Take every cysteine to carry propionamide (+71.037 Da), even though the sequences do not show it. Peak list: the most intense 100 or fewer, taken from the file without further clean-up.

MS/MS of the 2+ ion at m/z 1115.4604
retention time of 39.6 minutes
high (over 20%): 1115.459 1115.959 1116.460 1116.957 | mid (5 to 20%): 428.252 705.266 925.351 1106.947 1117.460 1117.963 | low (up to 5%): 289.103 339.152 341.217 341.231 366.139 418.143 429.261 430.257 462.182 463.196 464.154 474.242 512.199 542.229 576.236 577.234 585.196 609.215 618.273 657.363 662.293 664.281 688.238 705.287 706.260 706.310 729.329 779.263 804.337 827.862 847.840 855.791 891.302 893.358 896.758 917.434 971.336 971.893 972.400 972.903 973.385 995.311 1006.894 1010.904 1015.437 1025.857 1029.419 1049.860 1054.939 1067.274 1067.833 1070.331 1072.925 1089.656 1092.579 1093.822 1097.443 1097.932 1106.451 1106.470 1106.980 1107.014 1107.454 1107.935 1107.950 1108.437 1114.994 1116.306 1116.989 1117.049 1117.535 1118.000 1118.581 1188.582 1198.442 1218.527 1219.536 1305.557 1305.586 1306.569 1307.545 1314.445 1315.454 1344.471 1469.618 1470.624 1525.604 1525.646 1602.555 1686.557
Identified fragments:
341.217 → y3
428.252 → y4
917.434 → y8
1218.527 → y11
1305.557 → y12
1525.646 → y14
971.893 → y17^2+
462.182 → b3
705.266 → b5
925.351 → b7
1198.442 → b10
1015.437 → y9-NH3
688.238 → b5-NH3
1686.557 → b14-NH3
1106.451 → p-H2O^2+
1106.947 → p-NH3^2+
1115.459 → p^2+
972.400 → y17^2+ M+1
972.903 → y17^2+ M+2
1107.454 → p-NH3^2+ M+1
1107.950 → p-NH3^2+ M+2
1115.959 → p^2+ M+1
1116.460 → p^2+ M+2
1116.957 → p^2+ M+3
1219.536 → y11 M+1
1306.569 → y12 M+1
Best candidate: CICNEGYSGEDCSEVSPPK
Confidence: very high, 99%
Elemental formula: C90H140N24O36S3 | Calculated mass: 2228.9024 Da | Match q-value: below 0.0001 | From protein: Tenascin (TNC, P24821) | Order not shown by the fragments: C1-I2, N4-E5, G6-Y7, G9-E10, C12-V15, P17-K19

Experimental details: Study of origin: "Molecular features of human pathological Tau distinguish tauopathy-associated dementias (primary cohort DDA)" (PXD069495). Species of origin: Homo sapiens. Experimental condition: material: cerebral cortex; clinical group: chronic traumatic encephalopathy; extract: sarkosyl-insoluble fraction. Enzyme: trypsin. The mass spectrometer used for acquisition was timsTOF Pro.